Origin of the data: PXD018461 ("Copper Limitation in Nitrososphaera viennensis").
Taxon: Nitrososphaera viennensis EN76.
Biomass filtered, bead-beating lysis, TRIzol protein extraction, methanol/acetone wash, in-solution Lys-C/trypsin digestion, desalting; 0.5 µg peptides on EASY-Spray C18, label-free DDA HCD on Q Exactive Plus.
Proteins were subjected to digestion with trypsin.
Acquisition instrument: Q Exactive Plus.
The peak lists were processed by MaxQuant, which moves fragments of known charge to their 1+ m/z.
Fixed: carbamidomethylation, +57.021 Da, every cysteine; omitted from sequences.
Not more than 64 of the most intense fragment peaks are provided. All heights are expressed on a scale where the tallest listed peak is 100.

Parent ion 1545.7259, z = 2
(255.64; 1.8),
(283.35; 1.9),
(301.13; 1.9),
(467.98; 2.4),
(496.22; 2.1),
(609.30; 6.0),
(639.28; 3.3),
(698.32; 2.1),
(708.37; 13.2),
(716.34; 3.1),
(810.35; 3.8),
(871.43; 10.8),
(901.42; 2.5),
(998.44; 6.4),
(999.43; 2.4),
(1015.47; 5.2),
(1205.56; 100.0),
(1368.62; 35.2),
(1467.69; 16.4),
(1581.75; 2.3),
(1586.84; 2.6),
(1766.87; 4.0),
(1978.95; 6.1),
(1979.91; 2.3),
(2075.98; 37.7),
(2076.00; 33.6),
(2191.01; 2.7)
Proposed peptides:
#1 VMEQLNWNPPDWIVYPGGALGNTSSCGK - 90%
Molecular formula: C137H204N36O42S2
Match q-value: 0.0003
Protein: Threonine synthase (thrC1, A0A060HD60)
Annotated peaks:
(255.64; 1.8) n/a,
(283.35; 1.9) n/a,
(301.13; 1.9) NW internal,
(467.98; 2.4) n/a,
(496.22; 2.1) n/a,
(609.30; 6.0) PPDWI internal,
(639.28; 3.3) y6,
(698.32; 2.1) b6-NH3,
(708.37; 13.2) PPDWIV internal,
(716.34; 3.1) n/a,
(810.35; 3.8) y8,
(871.43; 10.8) n/a,
(901.42; 2.5) b7,
(998.44; 6.4) b8-NH3,
(999.43; 2.4) n/a,
(1015.47; 5.2) b8,
(1205.56; 100.0) y13,
(1368.62; 35.2) y14,
(1467.69; 16.4) y15,
(1581.75; 2.3) n/a,
(1586.84; 2.6) n/a,
(1766.87; 4.0) y17,
(1978.95; 6.1) y19,
(1979.91; 2.3) n/a,
(2075.98; 37.7) y20,
(2076.00; 33.6) n/a,
(2191.01; 2.7) n/a